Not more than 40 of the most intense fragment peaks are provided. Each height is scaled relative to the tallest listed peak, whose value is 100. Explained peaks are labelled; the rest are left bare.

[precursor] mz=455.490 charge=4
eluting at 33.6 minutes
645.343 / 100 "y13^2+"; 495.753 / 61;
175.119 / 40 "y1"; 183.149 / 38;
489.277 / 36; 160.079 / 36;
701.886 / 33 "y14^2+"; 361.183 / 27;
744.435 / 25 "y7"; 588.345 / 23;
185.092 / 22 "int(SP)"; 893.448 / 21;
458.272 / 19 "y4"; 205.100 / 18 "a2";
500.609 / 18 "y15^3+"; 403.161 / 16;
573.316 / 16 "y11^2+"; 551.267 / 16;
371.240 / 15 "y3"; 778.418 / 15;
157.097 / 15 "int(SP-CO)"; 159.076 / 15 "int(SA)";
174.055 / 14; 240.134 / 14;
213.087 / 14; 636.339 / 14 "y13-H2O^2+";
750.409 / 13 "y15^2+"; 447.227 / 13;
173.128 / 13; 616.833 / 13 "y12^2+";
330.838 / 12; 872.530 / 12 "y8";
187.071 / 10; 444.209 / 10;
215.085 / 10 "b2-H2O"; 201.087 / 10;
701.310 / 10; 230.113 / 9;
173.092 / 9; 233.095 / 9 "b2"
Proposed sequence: MTSPIGSGSEKSAKSPVR (firm, 99%)
Monoisotopic mass: 1817.9305 Da
Bond coverage: 11 of 17
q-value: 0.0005
Protein match: Neurofilament protein (NF220, Q25388)
Residues: 715-732
Order not shown by the fragments: M1-T2, G8-E10, S12-K14, P16-V17

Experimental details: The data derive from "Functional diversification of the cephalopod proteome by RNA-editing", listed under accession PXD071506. The study's record names Homo sapiens and Doryteuthis pealeii. Multi-protease digestion for abundance proteomics, phosphopeptide enrichment, and solvent-shift protein stability assays; LC-MS/MS on an Orbitrap Exploris 480. Digested with trypsin. Instrument: Orbitrap Exploris 480; fragmentation: HCD.